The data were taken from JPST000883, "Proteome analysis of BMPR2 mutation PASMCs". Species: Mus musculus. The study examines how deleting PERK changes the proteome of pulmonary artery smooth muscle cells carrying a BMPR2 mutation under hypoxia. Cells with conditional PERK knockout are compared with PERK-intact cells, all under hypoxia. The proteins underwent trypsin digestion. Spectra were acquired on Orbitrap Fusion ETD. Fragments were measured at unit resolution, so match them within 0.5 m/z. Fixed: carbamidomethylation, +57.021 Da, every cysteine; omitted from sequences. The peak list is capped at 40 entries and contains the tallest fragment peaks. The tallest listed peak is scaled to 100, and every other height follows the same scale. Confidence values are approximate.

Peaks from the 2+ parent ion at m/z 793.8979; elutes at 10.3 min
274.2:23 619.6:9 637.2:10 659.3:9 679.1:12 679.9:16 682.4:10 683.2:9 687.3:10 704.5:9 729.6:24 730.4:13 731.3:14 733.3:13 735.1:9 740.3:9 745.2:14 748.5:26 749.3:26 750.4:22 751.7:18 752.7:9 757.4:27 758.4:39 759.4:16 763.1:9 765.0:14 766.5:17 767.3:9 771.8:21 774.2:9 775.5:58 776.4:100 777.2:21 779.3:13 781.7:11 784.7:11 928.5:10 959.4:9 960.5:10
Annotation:
959.4 → y8
274.2 → b2-H2O
First choice: KYAAGHTVHLSSCR (0.60)